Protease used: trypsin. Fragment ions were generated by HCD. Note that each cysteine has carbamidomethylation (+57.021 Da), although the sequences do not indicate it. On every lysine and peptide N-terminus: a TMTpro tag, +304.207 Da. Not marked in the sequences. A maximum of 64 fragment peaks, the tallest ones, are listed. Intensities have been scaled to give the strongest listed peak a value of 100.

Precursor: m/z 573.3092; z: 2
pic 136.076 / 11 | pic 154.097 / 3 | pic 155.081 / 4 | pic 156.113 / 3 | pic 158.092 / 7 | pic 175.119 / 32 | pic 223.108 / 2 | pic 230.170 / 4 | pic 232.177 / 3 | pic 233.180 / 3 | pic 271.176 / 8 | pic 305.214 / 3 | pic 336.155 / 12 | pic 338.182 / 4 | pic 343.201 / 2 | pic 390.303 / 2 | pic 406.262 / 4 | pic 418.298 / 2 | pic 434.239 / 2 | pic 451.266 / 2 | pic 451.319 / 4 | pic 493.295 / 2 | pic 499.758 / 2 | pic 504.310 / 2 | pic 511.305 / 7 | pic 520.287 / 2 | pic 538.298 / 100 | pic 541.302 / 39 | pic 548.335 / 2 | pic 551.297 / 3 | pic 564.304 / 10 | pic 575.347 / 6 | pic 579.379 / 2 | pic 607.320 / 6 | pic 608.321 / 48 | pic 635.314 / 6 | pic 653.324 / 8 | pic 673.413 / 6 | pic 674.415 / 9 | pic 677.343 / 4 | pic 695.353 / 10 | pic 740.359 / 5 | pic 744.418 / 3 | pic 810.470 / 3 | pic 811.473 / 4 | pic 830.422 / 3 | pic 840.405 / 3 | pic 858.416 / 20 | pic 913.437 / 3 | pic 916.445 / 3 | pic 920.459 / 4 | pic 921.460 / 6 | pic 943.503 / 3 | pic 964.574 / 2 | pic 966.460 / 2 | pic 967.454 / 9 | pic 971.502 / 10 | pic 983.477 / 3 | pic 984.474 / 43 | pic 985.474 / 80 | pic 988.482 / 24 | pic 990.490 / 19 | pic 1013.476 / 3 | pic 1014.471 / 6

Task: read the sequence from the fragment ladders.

Precursor m/z = 573.3092, charge = 2+, neutral mass = 1144.604 Da.

The y series is read from the C-terminus and starts from water plus a proton (19.018):
y1 175.119: +156.101 = R
y3 451.266: +276.147 = a gap that may be L/I + Y (this step gives no order)
y4 538.298: +87.032 = S
y5 653.324: +115.026 = perhaps D
y6 740.359: +87.035 = S
Beyond the last y ion, up to the whole peptide (MH+): 405.25 = T with the terminal +304.21

Starting from a proton (1.007), the b series reads from the N-terminus:
b1 406.262: +405.255 = T with the terminal +304.21
b2 493.295: +87.033 = S
b3 608.321: +115.026 = perhaps D
b4 695.353: +87.032 = S
b5 858.416: +163.063 = Y
b6 971.502: +113.086 = L/I
Spacing between the final b ion and MH+ minus water: 156.10 = R

Reading, N- to C-terminus: TS[115.026 Da]SYLR (unresolved stretches are given as masses). L stands for leucine or isoleucine, which have the same mass.

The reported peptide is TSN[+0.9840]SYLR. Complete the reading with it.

115.026 Da is N[+0.9840], whose residues add up to 115.027.
The peptide's calculated mass is 1144.605 Da.

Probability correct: 99%
Assigned peaks: y1 +R 175.119, y3 +YL 451.266, y4 +S 538.298, y5 +N[+0.9840] 653.324, y6 +S 740.359, b1 +T 406.262, b2 +S 493.295, b3 +N[+0.9840] 608.321, b4 +S 695.353, b5 +Y 858.416, b6 +L 971.502, y1-NH3 158.092, y2-NH3 271.176, y3-NH3 434.239, y4-H2O 520.287, y5-H2O 635.314, b4-H2O 677.343, b5-H2O 840.405, a5 830.422, a6 943.503, precursor-H2O++ 564.304, Imm-Y 136.076, intact tag 305.214